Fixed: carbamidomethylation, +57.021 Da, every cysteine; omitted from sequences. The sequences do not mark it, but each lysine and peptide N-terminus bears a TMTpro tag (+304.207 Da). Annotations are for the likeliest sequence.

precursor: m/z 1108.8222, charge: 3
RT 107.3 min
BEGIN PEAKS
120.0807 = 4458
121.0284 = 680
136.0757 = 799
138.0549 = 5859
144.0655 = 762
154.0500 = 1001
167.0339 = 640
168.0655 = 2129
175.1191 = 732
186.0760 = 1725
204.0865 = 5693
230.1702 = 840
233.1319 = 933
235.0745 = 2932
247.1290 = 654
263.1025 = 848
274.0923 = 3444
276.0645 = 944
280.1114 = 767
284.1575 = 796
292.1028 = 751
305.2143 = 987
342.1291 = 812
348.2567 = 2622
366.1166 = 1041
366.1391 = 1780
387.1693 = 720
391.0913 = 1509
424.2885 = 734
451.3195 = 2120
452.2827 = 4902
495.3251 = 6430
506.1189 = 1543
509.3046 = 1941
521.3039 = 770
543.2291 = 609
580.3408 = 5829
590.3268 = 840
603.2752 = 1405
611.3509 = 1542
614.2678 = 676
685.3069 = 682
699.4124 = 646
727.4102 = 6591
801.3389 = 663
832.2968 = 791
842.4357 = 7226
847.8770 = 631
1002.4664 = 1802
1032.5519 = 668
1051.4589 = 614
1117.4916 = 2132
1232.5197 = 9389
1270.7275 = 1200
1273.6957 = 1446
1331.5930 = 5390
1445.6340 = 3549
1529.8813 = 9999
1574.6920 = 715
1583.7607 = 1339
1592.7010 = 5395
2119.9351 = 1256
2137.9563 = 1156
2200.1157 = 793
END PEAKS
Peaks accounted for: b8 = 1232.52, b5 = 842.44, b4 = 727.41, b3 = 580.34, b11 = 1592.70, b9 = 1331.59, imm. F = 120.08, b10 = 1445.63, internal-SM(+15.99) = 235.07, b7 = 1117.49, b2 = 509.30, b6 = 1002.47, internal-DCDD = 506.12, internal-DCD = 391.09, b16-NH3 = 2119.94, internal-MSM(+15.99) = 366.12, intact tag = 305.21, internal-DC = 276.06, internal-FD = 263.10, b11-H2O = 1574.69, y2 = 247.13, a4 = 699.41
ID: GFAFDCDDVNFTTDNLCFVGLMSM(+15.99)ID, 45% or GFAFDCDDVNFTTDNLCFVGLM(+15.99)SMID, 45%
Neutral mass: 3323.445 Da

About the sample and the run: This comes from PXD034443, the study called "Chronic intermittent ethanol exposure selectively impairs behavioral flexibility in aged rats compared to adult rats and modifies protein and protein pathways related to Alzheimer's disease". The analysed material came from Rattus norvegicus. The sample: material: hippocampus; time: aged (70 weeks old at start); tmt mix: ethanol gavage and water gavage rats; fraction: 24. The protease here was trypsin. Acquisition instrument: Q Exactive HF.